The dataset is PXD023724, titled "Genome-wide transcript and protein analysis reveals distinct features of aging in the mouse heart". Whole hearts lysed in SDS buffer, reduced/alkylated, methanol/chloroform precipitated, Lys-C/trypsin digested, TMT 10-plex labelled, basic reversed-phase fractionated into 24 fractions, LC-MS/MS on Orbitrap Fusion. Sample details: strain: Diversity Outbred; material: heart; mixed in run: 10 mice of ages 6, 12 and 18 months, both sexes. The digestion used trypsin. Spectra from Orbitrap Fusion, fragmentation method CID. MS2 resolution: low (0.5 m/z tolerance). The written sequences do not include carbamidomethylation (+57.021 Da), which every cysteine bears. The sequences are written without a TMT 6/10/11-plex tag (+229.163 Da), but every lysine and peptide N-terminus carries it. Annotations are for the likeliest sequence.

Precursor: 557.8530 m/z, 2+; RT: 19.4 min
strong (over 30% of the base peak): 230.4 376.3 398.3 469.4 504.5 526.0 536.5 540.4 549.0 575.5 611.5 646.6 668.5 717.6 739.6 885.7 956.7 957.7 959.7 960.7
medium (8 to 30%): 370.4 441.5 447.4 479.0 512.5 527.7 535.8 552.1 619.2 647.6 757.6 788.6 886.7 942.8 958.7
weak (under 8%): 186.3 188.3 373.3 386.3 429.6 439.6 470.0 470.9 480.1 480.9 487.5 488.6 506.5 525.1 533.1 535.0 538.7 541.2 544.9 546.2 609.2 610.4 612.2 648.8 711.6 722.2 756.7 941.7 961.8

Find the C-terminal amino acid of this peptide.
Lysine [K].

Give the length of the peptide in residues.
A total of 8 residues.

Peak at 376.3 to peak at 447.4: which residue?
A residue mass of 71.0, that of alanine (A), matches the observed gap of 71.1.

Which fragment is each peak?
370.4  a2
376.3  y1
398.3  b2
441.5  a3
447.4  y2
469.4  b3
487.5  y3-NH3
504.5  y3
512.5  a4
540.4  b4
541.2  b4 M+1
549.0  prec-H2O++
575.5  y4
611.5  b5
646.6  y5
647.6  y5 M+1
668.5  b6
711.6  a7
717.6  y6
739.6  b7
788.6  y7

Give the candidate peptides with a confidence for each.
{"PAAAAGAK": "99%"}

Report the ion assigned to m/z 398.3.
Ion b2 is the peak at m/z 398.3: the first 2 residues (PA), charge 1+.

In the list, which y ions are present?
y1, y2, y3, y4, y5, y6 and y7.

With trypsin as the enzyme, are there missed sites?
It has none.

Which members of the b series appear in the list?
b2, b3, b4, b5, b6 and b7.